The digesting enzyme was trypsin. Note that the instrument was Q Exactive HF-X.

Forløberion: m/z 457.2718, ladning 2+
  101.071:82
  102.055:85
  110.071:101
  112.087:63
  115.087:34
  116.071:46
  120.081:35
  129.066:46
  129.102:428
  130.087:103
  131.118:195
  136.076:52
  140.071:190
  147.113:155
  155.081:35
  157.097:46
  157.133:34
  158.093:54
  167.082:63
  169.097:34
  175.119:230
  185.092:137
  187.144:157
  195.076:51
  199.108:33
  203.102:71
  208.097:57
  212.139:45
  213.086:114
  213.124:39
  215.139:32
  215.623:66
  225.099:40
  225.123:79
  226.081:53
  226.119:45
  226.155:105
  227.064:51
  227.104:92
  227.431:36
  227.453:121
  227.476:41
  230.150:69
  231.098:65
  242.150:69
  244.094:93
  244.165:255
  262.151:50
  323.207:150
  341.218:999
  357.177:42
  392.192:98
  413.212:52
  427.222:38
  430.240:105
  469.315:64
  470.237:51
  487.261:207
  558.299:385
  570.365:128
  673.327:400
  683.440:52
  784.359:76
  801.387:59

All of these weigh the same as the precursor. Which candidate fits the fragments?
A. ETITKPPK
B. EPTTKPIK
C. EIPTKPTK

A fits best. Number of matched b and y ions: 7 for A, 2 for B and 1 for C.

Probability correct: 0.99
Identified fragments: 102.055 [a1] | 129.102 [y1-H2O] | 130.087 [y1-NH3] | 147.113 [y1] | 203.102 [a2] | 213.086 [b2-H2O] | 226.155 [y2-H2O] | 231.098 [b2] | 244.165 [y2] | 323.207 [y3-H2O] | 341.218 [y3] | 427.222 [b4-H2O] | 469.315 [y4] | 570.365 [y5] | 683.440 [y6]